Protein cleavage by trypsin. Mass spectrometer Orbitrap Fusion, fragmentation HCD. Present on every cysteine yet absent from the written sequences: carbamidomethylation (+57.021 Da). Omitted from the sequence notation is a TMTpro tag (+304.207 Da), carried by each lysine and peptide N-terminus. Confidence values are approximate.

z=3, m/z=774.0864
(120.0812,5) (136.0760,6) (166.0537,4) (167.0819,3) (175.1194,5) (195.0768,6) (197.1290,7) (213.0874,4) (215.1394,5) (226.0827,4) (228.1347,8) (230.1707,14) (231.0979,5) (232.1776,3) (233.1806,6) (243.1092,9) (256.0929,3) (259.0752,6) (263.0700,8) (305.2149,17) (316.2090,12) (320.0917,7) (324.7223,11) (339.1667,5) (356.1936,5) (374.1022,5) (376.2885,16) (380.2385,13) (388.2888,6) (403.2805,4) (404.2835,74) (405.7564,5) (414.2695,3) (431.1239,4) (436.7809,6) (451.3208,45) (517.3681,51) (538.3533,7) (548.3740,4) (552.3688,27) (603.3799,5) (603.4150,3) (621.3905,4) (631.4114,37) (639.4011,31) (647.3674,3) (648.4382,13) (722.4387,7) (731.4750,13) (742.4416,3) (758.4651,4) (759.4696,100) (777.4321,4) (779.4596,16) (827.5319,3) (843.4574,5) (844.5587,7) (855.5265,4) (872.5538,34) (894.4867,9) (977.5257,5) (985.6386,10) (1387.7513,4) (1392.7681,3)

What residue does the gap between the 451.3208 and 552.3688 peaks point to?
With a residue mass of 101.0477, threonine (T) matches the gap of 101.0480.

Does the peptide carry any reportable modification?
Yes. To report: oxidation on M9 and oxidation on M12.

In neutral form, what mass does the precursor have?
2319.237 Da, the result of (m/z minus 1.00728) times 3.

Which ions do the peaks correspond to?
451.3208 is y1+, 552.3688 is y2+, 639.4011 is y3+, 843.4574 is y5+, 404.2835 is b1+, 517.3681 is b2+, 631.4114 is b3+, 759.4696 is b4+, 872.5538 is b5+, 985.6386 is b6+, 621.3905 is y3-H2O+, 722.4387 is y4-CH4SO+, 779.4596 is y5-CH4SO+, 894.4867 is y6-CH4SO+, 742.4416 is b4-NH3+, 855.5265 is b5-NH3+, 376.2885 is a1+, 603.4150 is a3+, 731.4750 is a4+, 844.5587 is a5+, 197.1290 is int LT-H2O, 213.0874 is int TE-H2O, 215.1394 is int LT, 228.1347 is int IN, 231.0979 is int TE, 243.1092 is int NQ, 263.0700 is int M[Oxidation]D, 320.0917 is int M[Oxidation]DG, 356.1936 is int INQ, 305.2149 is cleaved tag

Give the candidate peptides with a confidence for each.
VINQILTEM[Oxidation]DGM[Oxidation]STK (prob. 0.99)

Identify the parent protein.
Transitional endoplasmic reticulum ATPase (Vcp, P46462), residues 600 to 614.

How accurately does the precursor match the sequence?
Error in ppm: +2.7 (calculated m/z 774.0843).

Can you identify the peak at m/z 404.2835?
The annotation at m/z 404.2835 is b1+, which stands for the first residue (V), charge 1+.